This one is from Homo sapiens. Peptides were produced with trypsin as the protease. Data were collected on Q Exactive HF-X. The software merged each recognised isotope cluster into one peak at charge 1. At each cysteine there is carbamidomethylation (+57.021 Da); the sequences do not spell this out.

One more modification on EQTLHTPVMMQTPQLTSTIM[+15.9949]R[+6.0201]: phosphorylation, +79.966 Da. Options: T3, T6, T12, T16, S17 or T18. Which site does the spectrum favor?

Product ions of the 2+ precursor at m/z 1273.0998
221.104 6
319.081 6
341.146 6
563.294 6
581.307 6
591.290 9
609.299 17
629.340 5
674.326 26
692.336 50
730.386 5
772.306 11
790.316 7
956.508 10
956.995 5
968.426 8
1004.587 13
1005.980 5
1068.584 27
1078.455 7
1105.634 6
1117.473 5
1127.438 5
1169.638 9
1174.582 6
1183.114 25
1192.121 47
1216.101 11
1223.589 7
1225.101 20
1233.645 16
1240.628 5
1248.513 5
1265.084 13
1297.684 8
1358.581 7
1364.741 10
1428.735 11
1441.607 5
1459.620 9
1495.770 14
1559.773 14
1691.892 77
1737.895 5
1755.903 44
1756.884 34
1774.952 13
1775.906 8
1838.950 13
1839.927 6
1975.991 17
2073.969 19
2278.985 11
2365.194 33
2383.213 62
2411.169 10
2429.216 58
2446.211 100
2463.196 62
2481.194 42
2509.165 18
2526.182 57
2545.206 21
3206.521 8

Modification site T6, peptide EQTLHT[+79.9663]PVMMQTPQLTSTIM[+15.9949]R[+6.0201]. Fits T6, not T3: b5 at 609.299 and y17 at 2073.969. For y12 at 1428.735, y13 at 1559.773 and y15 at 1755.903, T6 gives a match and placement on T12 gives none. Placement on T6 fits y9 at 1068.584, y13 at 1559.773 and y15 at 1755.903; placement on T16 does not.

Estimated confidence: almost certain
Annotation: 341.146 b3-H2O, 581.307 a5, 591.290 b5-H2O, 609.299 b5, 629.340 y5, 692.336 b6-H3PO4, 730.386 y6, 772.306 b6-H2O, 790.316 b6, 968.426 b8-H2O, 1004.587 y9-CH4SO, 1068.584 y9, 1105.634 y10-CH4SO, 1117.473 b9, 1169.638 y10, 1248.513 b10, 1297.684 y11, 1358.581 b11-H2O, 1364.741 y12-CH4SO, 1428.735 y12, 1459.620 b12-H2O, 1495.770 y13-CH4SO, 1559.773 y13, 1691.892 y15-CH4SO, 1737.895 y15-H2O, 1755.903 y15, 1838.950 y16-H3PO4, 1975.991 y17-H3PO4, 2073.969 y17, 2545.206 precursor